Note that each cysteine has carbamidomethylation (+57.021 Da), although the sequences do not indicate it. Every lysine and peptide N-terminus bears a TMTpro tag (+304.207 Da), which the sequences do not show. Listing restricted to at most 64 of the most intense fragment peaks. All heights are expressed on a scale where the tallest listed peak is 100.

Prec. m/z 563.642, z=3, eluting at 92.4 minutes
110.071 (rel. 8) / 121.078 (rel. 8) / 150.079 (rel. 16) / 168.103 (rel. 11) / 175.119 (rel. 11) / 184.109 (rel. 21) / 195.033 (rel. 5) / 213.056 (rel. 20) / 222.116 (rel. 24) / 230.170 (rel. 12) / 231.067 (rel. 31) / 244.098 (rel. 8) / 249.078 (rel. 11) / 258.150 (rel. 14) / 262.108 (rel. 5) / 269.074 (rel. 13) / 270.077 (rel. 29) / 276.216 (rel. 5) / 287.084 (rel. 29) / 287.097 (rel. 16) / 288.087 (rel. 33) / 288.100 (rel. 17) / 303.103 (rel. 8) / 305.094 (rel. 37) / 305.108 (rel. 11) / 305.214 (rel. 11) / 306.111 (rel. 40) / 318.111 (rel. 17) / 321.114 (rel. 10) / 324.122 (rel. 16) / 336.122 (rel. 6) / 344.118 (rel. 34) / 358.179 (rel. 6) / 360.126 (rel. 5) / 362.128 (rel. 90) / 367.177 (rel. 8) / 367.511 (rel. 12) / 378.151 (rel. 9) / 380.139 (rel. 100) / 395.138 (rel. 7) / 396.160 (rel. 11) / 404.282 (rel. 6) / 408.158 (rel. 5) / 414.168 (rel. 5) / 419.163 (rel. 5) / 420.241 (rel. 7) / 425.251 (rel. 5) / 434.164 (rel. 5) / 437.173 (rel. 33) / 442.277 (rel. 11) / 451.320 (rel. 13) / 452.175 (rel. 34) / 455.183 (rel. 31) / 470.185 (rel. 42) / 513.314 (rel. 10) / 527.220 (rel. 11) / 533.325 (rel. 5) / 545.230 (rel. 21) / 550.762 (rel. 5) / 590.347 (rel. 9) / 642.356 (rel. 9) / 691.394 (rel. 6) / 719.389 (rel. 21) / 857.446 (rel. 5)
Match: DLGELSQEAPGLR
P(correct): 0.90
Bonds covered: 9 of 12; From protein: Pleckstrin homology domain-containing family O member 2 (PLEKHO2, Q8TD55); Organism: Homo sapiens; Observed mass: 1687.904 Da; Order taken from the database: S6-Q7, P10-L12
Ions assigned: y1+ = 175.12; y4+ = 442.28; y5+ = 513.31; y6+ = 642.36; y8+ = 857.45; b1+ = 420.24; b2+ = 533.33; b3+ = 590.35; b4+ = 719.39; y4-NH3+ = 425.25; a4+ = 691.39; tag ion = 305.21

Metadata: Source species: Homo sapiens. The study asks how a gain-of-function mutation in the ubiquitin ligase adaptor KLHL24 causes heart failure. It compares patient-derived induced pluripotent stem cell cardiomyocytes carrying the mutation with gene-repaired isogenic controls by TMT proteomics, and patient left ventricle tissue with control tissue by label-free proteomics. Protein digestion was performed with trypsin. Instrument: Orbitrap Exploris 480; fragmentation: HCD.